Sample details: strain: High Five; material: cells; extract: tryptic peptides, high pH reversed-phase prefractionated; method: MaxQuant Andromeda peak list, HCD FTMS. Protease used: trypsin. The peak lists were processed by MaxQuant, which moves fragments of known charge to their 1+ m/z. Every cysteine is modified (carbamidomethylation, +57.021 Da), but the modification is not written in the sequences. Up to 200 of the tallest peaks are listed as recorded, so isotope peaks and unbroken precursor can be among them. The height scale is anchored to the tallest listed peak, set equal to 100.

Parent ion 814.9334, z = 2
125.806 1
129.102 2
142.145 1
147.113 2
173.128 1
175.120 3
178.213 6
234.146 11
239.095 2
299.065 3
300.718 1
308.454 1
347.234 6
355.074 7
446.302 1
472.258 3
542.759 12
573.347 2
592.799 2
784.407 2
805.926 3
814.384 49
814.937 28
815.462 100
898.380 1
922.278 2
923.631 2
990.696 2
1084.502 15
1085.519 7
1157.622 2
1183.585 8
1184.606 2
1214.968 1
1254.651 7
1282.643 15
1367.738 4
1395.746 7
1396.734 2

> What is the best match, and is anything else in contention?
1. TVRDPNTGQDVVLSK - 99%

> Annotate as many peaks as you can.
[(147.11, "y1"), (234.15, "y2"), (347.23, "y3"), (446.30, "y4"), (1157.62, "y11"), (472.26, "b4"), (784.41, "b7"), (1084.50, "b10"), (542.76, "b10²⁺"), (1183.59, "b11"), (1282.64, "b12"), (1395.75, "b13"), (129.10, "y1-H2O"), (1254.65, "y12-H2O"), (173.13, "a2"), (1367.74, "a13"), (805.93, "precursor-H2O²⁺"), (814.94, "precursor²⁺")]

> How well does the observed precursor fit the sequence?
The calculated m/z equals 814.9338; accordingly, the error equals -0.4 ppm.

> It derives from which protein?
Ribosome biogenesis protein BOP1 homolog (LOC113506586, A0A7E5WWI9, Trichoplusia ni), residues 250 to 264.

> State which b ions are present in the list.
b4, b7, b10, b11, b12 and b13.